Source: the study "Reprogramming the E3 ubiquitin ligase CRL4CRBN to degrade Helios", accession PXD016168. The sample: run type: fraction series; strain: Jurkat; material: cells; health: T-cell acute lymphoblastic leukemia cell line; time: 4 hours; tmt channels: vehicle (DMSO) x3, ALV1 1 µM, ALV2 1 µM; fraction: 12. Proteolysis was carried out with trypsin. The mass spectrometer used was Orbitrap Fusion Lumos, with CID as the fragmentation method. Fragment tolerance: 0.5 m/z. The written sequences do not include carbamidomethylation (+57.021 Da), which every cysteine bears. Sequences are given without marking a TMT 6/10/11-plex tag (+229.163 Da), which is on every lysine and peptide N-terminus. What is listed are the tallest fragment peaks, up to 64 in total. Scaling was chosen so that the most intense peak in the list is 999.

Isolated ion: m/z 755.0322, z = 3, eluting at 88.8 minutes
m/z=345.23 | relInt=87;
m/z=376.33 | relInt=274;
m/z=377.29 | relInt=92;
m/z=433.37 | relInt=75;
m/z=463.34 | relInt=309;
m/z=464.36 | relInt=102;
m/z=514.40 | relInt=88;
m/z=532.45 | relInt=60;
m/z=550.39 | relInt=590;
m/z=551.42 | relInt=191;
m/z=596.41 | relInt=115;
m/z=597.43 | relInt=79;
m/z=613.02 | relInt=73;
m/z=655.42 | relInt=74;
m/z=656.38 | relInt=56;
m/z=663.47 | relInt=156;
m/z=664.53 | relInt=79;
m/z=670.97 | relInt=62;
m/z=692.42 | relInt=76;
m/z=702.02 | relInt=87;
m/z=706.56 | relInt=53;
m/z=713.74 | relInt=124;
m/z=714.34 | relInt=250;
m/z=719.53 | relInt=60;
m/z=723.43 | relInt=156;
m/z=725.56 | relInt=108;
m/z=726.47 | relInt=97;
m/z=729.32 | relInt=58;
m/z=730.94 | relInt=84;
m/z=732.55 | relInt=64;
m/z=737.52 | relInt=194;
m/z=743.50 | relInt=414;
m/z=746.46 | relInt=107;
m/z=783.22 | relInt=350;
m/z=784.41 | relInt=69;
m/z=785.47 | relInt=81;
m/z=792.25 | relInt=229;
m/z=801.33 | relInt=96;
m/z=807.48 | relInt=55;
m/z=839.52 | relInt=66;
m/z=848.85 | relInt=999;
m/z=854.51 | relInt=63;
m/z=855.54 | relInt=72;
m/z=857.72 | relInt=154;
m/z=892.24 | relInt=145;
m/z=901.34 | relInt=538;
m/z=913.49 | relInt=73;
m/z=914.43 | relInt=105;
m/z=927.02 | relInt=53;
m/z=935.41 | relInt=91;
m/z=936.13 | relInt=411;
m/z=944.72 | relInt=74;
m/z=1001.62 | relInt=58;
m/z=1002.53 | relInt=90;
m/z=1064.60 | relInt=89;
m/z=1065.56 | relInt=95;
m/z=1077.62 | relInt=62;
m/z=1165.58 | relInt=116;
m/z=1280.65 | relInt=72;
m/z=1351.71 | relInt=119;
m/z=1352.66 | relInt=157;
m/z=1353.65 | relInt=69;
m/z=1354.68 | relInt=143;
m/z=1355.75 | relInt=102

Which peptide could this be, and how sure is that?
FSDLDEQCDSSSLSSK (99%)

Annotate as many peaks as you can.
{"376.33": "y1", "463.34": "y2", "532.45": "y3-H2O", "550.39": "y3", "551.42": "y3 iso1", "613.02": "b8²⁺", "655.42": "y10-H2O²⁺", "663.47": "y4", "692.42": "b4", "713.74": "b10²⁺", "732.55": "y5-H2O", "801.33": "b12²⁺", "807.48": "b5", "848.85": "b13-H2O²⁺ or b13-NH3²⁺", "857.72": "b13²⁺", "901.34": "b14²⁺", "1064.60": "b7"}